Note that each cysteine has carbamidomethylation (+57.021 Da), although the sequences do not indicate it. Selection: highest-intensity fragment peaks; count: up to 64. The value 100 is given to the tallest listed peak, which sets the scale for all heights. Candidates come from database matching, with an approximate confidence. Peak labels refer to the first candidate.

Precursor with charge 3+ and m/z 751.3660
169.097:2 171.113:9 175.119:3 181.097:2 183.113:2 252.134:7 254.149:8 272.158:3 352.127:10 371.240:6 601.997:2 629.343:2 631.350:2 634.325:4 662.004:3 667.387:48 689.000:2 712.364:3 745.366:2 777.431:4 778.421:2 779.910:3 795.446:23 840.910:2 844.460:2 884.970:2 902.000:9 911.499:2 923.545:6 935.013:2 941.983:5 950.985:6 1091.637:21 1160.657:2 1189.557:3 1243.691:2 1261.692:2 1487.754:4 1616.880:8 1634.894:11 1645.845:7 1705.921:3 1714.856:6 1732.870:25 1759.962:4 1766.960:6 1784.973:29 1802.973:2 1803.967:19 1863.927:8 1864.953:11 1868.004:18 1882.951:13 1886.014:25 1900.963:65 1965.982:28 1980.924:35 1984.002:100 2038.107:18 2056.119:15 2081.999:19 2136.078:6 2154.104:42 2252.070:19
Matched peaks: y1 175.119; y3 371.240; y6 667.387; y7 795.446; y8 923.545; y10 1091.637; y14(2+) 779.910; y15 1645.845; y16 1732.870; y18 1900.963; y18(2+) 950.985; y18(3+) 634.325; y19 2081.999; b2 171.113; b3 352.127; y7-NH3 778.421; y11-H3PO4 1160.657; y12-H3PO4 1261.692; y12-H3PO4(2+) 631.350; y16-H3PO4 1634.894; y16-H2O 1714.856; y17-H3PO4 1705.921; y18-H3PO4 1802.973; y18-H2O 1882.951; y18-H3PO4(2+) 902.000; y18-H2O(2+) 941.983; y19-H3PO4 1984.002; b3-H3PO4 254.149; p-H2O(3+) 745.366; p 2252.070; int. PA 169.097
Top candidate: AVT(ph)PASSAKTS(ph)PAKQPAQPVR 90% / AVT(ph)PASSAKT(ph)SPAKQPAQPVR 5%
Theoretical neutral mass: 2251.0763 Da
Mass error: -0.1 ppm
Explained intensity: 58%
Bonds covered: 11 of 20
Residues whose order the peaks leave open: A1-V2, P4-A5, A8-S11, P12-A13, P16-Q18, P19-V20

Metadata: Organism(s): Carassius carassius. The study asks how protein phosphorylation in the brain and liver of the anoxia-tolerant crucian carp changes during anoxia and reoxygenation. Fish were kept 5 days in normoxia, 5 days in anoxia, or 5 days in anoxia followed by 1 day of reoxygenation, and phosphopeptides were quantified label-free. This deposit holds only brain runs. The sample: material: brain; extract: phosphopeptides (TiO2 enrichment). Proteins were proteolysed with trypsin. The peptides were measured on Q Exactive.